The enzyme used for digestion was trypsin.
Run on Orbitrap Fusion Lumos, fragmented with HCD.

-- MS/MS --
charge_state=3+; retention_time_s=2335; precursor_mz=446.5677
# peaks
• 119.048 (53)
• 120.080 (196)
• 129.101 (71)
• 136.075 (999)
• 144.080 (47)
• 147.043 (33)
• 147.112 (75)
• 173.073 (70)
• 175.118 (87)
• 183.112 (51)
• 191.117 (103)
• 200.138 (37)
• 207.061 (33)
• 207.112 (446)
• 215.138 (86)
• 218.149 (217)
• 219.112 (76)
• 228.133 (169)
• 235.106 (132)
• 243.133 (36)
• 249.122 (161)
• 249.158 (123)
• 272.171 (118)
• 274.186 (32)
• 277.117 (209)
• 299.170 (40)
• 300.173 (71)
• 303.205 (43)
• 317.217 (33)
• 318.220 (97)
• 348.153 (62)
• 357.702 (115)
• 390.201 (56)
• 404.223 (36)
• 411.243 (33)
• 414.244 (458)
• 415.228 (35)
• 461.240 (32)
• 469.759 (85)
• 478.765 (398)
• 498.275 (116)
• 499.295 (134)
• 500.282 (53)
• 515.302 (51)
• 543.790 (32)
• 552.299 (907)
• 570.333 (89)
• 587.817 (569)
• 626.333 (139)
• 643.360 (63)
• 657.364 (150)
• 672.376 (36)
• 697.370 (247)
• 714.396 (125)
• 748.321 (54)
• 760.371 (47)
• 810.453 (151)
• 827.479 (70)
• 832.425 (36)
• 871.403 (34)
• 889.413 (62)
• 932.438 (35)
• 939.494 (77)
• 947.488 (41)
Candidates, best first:
* YAFELAQSRPR - 0.99
Modifications: none
Formula: C60H92N18O17
Monoisotopic mass: 1336.6888 Da
Matched intensity: 75%
Backbone bonds with an ion: 9 of 10
Observed mass: 1336.681 Da
Peak assignments: 136.075 is Imm-Y, 552.299 is y9^2+, 587.817 is y10^2+, 414.244 is y7^2+, 207.112 is a2, 478.765 is y8^2+, 697.370 is y6-NH3, 277.117 is int(FE), 120.080 is Imm-F, 249.122 is int(FE-CO), 810.453 is y7-NH3, 626.333 is y5-NH3, 235.106 is b2, 714.396 is y6, 272.171 is y2, 498.275 is y4-NH3, 357.702 is y6^2+, 191.117 is int(AF-CO), 175.118 is y1, 215.138 is int(EL-CO), 469.759 is y8-H2O^2+, 939.494 is y8-NH3, 219.112 is int(AF), 827.479 is y7, 643.360 is y5, 348.153 is int(AFE), 390.201 is int(FEL), 515.302 is y4, 243.133 is int(EL), 411.243 is y3-NH3, 543.790 is y9-NH3^2+, 461.240 is int(AFEL)